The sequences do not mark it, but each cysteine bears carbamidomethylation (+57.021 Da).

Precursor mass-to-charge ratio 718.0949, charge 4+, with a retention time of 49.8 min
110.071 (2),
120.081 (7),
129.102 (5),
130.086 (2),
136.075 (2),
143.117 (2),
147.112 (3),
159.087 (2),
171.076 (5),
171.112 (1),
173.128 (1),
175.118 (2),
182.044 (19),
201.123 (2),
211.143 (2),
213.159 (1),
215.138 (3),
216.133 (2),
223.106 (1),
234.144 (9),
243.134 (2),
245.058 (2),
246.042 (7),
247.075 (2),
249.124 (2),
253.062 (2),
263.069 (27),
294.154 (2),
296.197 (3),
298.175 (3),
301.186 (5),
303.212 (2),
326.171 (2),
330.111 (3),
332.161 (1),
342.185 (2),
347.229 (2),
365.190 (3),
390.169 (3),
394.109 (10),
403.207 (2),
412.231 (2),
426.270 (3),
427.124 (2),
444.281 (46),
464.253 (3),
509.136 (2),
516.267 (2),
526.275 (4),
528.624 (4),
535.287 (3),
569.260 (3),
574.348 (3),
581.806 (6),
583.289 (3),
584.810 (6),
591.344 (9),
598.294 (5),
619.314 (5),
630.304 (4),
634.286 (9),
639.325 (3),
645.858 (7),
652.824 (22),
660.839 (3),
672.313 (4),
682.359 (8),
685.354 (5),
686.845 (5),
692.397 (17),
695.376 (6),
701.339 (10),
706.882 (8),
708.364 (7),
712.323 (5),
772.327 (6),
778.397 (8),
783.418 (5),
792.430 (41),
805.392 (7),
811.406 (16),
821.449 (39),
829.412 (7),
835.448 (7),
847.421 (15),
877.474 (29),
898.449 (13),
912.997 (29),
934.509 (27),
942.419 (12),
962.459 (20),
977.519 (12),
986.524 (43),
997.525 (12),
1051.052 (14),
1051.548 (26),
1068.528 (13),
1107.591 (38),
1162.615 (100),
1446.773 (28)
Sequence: DM[Oxidation]MDM[Oxidation]LEFAGLHGVKPMIETFPLSK (confidence 0.98)
Modified residues: oxidation on M2 and oxidation on M5
Formula: C127H201N29O38S4
Precursor mass error: -2.3 ppm
Share of listed intensity explained: 63%
Bond coverage: 19 of 24
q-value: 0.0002
Peak assignments: y1 +K (147.112), y2 +S (234.144), y3 +L (347.229), y4 +P (444.281), y5 +F (591.344), y6 +T (692.397), y7 +E (821.449), y8 +I (934.509), y10 +PM (1162.615), y10(2+) (581.806), y11(2+) +K (645.858), y14(2+) +HGV (792.430), y14(3+) (528.624), y16(2+) +GL (877.474), y17(2+) +A (912.997), y18(2+) +F (986.524), y19(2+) +E (1051.052), y20(2+) +L (1107.591), b2 +DM[Oxidation] (263.069), b3 +M (394.109), b4 +D (509.136), y1-H2O (129.102), y1-NH3 (130.086), y2-H2O (216.133), y4-H2O (426.270), y14-H2O(2+) (783.418), y18-H2O(2+) (977.519), b2-H2O (245.058), b3-CH4SO (330.111), int. GL-CO (143.117), int. GL (171.112), int. LS-CO (173.128), int. LS (201.123), int. PL (211.143), int. LE-CO (215.138), int. LE (243.134), int. MD (247.075), int. TF (249.124), int. HGV (294.154), int. PLS (298.175), int. PMI (342.185), int. GLHG (365.190), int. M[Oxidation]LE (390.169), immonium H (110.071), immonium F (120.081), y19(2+) isotope (1051.548)

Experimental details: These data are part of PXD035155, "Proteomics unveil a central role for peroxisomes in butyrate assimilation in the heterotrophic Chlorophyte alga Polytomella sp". The sample was prepared from Polytomella sp. SAG 198.80. Recorded for this sample: strain: SAG 198.80; material: cells; medium: HAP medium with acetate (1 gC/L); time: exponential growth phase. Protein digestion was performed with trypsin. Note that the instrument was Q Exactive HF.